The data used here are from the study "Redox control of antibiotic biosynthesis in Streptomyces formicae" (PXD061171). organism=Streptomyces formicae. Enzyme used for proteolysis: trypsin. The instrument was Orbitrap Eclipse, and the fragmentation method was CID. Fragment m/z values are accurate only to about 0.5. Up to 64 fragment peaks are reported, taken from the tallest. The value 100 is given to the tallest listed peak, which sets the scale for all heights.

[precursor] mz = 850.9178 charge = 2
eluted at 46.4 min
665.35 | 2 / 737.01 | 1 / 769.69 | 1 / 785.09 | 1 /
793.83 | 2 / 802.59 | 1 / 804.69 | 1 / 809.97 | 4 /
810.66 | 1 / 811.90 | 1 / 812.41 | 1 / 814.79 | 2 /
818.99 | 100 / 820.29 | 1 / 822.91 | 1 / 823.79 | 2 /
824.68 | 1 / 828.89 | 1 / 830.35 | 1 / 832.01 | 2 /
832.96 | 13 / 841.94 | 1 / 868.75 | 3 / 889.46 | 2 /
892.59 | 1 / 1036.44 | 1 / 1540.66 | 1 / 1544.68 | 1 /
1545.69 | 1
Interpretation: [TMTpro]-GSSEM[Oxidation]PVGTSIC[Carbamidomethyl]R
Estimated confidence: 0.60
Measured neutral mass: 1699.821 Da